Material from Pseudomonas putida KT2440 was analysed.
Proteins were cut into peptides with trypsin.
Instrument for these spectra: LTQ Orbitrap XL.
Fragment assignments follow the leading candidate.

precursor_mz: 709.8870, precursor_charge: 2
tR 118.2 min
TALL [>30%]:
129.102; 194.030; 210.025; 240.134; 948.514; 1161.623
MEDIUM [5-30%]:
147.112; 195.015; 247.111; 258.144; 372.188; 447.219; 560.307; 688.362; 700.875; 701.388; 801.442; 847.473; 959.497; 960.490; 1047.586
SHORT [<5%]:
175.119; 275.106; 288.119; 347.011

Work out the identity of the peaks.
129.102,y1-H2O
240.134,b2-H2O
948.514,y8
1161.623,y10
801.442,y7
1047.586,y9
372.188,b3
147.112,y1
688.362,y6
447.219,y4
700.875,parent-H2O++
560.307,y5
258.144,b2

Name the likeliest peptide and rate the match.
EKNVFLQLNADK
P(correct): 99%
Other candidates: none

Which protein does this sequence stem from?
Elongation factor Ts (tsf, Q88MH9), residues 194 to 205.